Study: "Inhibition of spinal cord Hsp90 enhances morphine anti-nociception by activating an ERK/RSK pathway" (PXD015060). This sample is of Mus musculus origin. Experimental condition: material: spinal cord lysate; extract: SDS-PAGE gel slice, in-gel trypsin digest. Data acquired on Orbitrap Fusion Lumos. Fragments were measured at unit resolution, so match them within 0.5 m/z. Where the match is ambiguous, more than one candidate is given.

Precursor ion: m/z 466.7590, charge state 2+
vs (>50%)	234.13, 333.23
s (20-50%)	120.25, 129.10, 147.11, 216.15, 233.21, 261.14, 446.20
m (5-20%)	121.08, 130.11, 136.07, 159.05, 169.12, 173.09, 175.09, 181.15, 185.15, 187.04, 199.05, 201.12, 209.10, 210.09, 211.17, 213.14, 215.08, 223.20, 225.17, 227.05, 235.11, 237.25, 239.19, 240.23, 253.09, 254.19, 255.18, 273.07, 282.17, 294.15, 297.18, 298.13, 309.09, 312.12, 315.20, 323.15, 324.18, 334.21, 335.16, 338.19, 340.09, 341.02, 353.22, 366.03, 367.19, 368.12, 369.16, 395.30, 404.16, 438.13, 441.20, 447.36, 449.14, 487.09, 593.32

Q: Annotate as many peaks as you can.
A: 147.11: y1 +K, 234.13: y2 +S, 333.23: y3 +V, 446.20: y4 +I, 593.32: y5 +F, 297.18: y5^2+, 227.05: b2 +[Gln->pyro-Glu]-QD, 340.09: b3 +L, 129.10: y1-H2O, 216.15: y2-H2O, 315.20: y3-H2O, 209.10: b2-H2O, 323.15: b3-NH3, 199.05: a2, 312.12: a3, 120.25: imm(F), 447.36: y4 isotope

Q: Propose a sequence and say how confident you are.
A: [Gln->pyro-Glu]-QDLFIVSK, 99%

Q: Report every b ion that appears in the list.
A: b2 and b3.

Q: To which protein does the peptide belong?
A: Aldo-keto reductase family 1 member B1 (Akr1b1, P45376), residues 71 to 78.

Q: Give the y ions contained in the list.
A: y1, y2, y3, y4 and y5.